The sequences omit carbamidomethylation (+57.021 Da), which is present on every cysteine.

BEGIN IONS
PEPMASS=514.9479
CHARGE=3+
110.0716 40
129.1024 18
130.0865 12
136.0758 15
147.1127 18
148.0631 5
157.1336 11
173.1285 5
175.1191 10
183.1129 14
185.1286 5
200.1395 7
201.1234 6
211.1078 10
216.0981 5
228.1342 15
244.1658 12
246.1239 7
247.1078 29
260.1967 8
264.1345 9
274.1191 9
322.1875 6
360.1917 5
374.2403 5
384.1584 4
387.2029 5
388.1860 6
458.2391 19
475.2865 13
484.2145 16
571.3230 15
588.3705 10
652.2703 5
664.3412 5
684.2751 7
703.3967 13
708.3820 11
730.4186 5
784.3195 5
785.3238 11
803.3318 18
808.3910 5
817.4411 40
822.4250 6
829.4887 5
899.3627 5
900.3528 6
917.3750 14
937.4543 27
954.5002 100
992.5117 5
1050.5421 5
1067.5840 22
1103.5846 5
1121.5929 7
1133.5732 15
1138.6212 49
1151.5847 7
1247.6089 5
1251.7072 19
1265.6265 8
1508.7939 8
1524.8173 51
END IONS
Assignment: QYIAIHNDITNLK
Assignment confidence: firm, 99%
Elemental formula: C69H111N19O21
Precursor mass error: +1.1 ppm
Source protein: histidine kinase (NVIE_026350, A0A060HK76)
Measured neutral mass: 1541.822 Da
Residues the ladder does not order: Q1-Y2
Peak labels:
- 110.0716: immonium H
- 129.1024: y1-H2O
- 130.0865: y1-NH3
- 136.0758: immonium Y
- 147.1127: y1
- 157.1336: IA-CO internal
- 185.1286: IA internal
- 200.1395: NL-CO internal
- 216.0981: TN internal
- 228.1342: NL internal
- 260.1967: y2
- 264.1345: a2
- 274.1191: b2-H2O
- 322.1875: AIH internal
- 374.2403: y3
- 387.2029: b3-H2O
- 388.1860: b3-NH3
- 458.2391: b4-H2O
- 475.2865: y4
- 571.3230: b5-H2O
- 588.3705: y5
- 703.3967: y6
- 708.3820: b6-H2O
- 817.4411: y7
- 822.4250: b7-H2O
- 937.4543: b8-H2O
- 954.5002: y8
- 1050.5421: b9-H2O
- 1067.5840: y9
- 1121.5929: y10-NH3
- 1138.6212: y10
- 1151.5847: b10-H2O
- 1251.7072: y11
- 1265.6265: b11-H2O

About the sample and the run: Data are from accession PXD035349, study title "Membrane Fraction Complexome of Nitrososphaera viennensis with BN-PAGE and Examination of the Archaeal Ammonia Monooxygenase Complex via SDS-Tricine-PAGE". organism=Nitrososphaera viennensis EN76. Membrane fractions were isolated by ultracentrifugation, solubilised with DDM and separated by 3-12% BN-PAGE or 15% SDS-Tricine-PAGE. Gel bands were reduced, alkylated and digested with trypsin, chymotrypsin or GluC, then desalted on C18 StageTips. Analysis by nanoLC-MS/MS on a Q Exactive HF-X with HCD. The sample: strain: EN76; material: membrane fraction; medium: freshwater medium with ammonium chloride and pyruvate; setting: continuous bioreactor culture; extract: n-dodecyl-beta-D-maltoside solubilised membrane proteins, gel bands. The digestion used trypsin. The peak lists were processed by MaxQuant, which moves fragments of known charge to their 1+ m/z.